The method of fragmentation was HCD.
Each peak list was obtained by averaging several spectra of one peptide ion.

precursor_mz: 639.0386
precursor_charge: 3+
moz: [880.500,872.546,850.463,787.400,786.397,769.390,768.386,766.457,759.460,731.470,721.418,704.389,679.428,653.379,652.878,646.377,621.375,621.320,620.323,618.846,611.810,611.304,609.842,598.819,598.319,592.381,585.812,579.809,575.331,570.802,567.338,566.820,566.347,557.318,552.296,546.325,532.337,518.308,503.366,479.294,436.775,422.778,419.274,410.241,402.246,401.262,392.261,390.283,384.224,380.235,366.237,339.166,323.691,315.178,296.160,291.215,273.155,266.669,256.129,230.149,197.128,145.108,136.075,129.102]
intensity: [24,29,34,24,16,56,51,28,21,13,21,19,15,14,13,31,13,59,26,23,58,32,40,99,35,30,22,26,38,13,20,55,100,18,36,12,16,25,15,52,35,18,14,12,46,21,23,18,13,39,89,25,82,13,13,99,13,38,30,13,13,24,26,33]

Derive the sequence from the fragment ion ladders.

For precursor m/z 639.0386 and charge 3+: neutral mass 1914.094 Da.

From a start of water plus a proton (19.018), the y ions read from the C-terminal end:
y1 291.215: +272.197 = K(+144.10)
y2 419.274: +128.059 = Q
y3 566.347: +147.073 = F
y4 679.428: +113.081 = L/I
y5 766.457: +87.029 = S
y6 880.500: +114.043 = N
Delta (MH+ - last y): 1034.60 = residues not identified by this step

b series | from N-terminus | start H+ (1.007):
b2 532.337: +531.330 = tentatively D + K(+144.10), after taking off the terminal +144.10, order unknown
b3 646.377: +114.040 = N
b4 759.460: +113.083 = L/I
b5 872.546: +113.086 = L/I

b 872.546 plus y 880.500 differs from the neutral mass plus two protons by 163.06 = Y

Combined: [531.330 Da]NLLYNSLFQK(+144.10). These steps give only the mass of each gap. I and L are not distinguished.

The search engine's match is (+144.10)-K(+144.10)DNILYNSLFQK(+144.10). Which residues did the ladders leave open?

531.330 = (+144.10)-K(+144.10)D (calculated 531.326)
The peptide's calculated mass is 1914.094 Da.

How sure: 99%
Peak labels: imm Y = 136.08, tag ion = 145.11, b2++ = 266.67, y1 = 291.22, b3-NH3++ = 315.18, b3++ = 323.69, b4++ = 380.24, y2-H2O = 401.26, y2-NH3 = 402.25, y2 = 419.27, b5++ = 436.78, b6++ = 518.31, b2 = 532.34, y3 = 566.35, b7-NH3++ = 566.82, b7++ = 575.33, b8-H2O++ = 609.84, b8++ = 618.85, b3 = 646.38, y4 = 679.43, a4 = 731.47, b4 = 759.46, y5 = 766.46, b5 = 872.55, y6 = 880.50